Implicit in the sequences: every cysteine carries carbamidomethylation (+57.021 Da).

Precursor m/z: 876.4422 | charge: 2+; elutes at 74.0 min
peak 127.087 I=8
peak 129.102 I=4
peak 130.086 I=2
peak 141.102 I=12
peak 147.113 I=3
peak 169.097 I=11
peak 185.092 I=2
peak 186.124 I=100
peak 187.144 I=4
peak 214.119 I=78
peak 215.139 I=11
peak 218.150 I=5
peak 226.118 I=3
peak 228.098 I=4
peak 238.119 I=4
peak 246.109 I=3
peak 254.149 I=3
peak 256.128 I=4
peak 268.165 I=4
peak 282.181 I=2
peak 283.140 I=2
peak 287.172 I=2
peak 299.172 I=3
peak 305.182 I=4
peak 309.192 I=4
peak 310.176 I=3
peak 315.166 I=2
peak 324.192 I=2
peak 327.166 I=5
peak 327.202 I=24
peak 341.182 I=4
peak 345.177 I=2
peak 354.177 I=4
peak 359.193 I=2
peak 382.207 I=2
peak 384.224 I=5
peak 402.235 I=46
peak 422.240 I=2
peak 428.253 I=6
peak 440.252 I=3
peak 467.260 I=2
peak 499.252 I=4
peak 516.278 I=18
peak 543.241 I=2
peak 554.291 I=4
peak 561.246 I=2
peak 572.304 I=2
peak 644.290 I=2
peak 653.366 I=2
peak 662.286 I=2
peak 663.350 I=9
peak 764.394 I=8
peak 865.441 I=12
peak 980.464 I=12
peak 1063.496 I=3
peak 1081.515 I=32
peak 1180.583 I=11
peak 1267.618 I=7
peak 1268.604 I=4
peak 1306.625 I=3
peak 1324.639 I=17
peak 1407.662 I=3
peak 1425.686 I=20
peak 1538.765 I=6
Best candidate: NVITGSVTDTTFNPSAK (99%)
Modifications: none; Molecular formula: C75H122N20O28; Theoretical neutral mass: 1750.8737 Da; Mass error: -2.2 ppm; Explained intensity: 85%; Order not fixed by the main ion series: N1-V2
Identified fragments:
peak 127.087 I=8 unassigned
peak 129.102 I=4 y(1)-H2O
peak 130.086 I=2 y(1)-NH3
peak 141.102 I=12 unassigned
peak 147.113 I=3 y(1)
peak 169.097 I=11 unassigned
peak 185.092 I=2 internal PS
peak 186.124 I=100 a(2)
peak 187.144 I=4 internal IT-CO
peak 214.119 I=78 b(2)
peak 215.139 I=11 internal IT
peak 218.150 I=5 y(2)
peak 226.118 I=3 unassigned
peak 228.098 I=4 internal TGS-H2O
peak 238.119 I=4 internal PSA-H2O
peak 246.109 I=3 internal TGS
peak 254.149 I=3 unassigned
peak 256.128 I=4 internal PSA
peak 268.165 I=4 unassigned
peak 282.181 I=2 unassigned
peak 283.140 I=2 unassigned
peak 287.172 I=2 y(3)-H2O
peak 299.172 I=3 unassigned
peak 305.182 I=4 y(3)
peak 309.192 I=4 b(3)-H2O
peak 310.176 I=3 b(3)-NH3
peak 315.166 I=2 unassigned
peak 324.192 I=2 unassigned
peak 327.166 I=5 unassigned
peak 327.202 I=24 b(3)
peak 341.182 I=4 unassigned
peak 345.177 I=2 internal TGSV
peak 354.177 I=4 unassigned
peak 359.193 I=2 internal ITGS
peak 382.207 I=2 unassigned
peak 384.224 I=5 y(4)-H2O
peak 402.235 I=46 y(4)
peak 422.240 I=2 unassigned
peak 428.253 I=6 b(4)
peak 440.252 I=3 unassigned
peak 467.260 I=2 b(5)-H2O
peak 499.252 I=4 y(5)-NH3
peak 516.278 I=18 y(5)
peak 543.241 I=2 unassigned
peak 554.291 I=4 b(6)-H2O
peak 561.246 I=2 unassigned
peak 572.304 I=2 b(6)
peak 644.290 I=2 unassigned
peak 653.366 I=2 b(7)-H2O
peak 662.286 I=2 unassigned
peak 663.350 I=9 y(6)
peak 764.394 I=8 y(7)
peak 865.441 I=12 y(8)
peak 980.464 I=12 y(9)
peak 1063.496 I=3 y(10)-H2O
peak 1081.515 I=32 y(10)
peak 1180.583 I=11 y(11)
peak 1267.618 I=7 y(12)
peak 1268.604 I=4 unassigned
peak 1306.625 I=3 y(13)-H2O
peak 1324.639 I=17 y(13)
peak 1407.662 I=3 unassigned
peak 1425.686 I=20 y(14)
peak 1538.765 I=6 y(15)

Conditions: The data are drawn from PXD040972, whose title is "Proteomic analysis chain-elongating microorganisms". The sample: organism: Clostridium kluyveri-dominated enrichment culture; material: cell pellet; medium: mineral medium. Digestion: trypsin. Fragmentation by HCD; spectra measured on Q Exactive.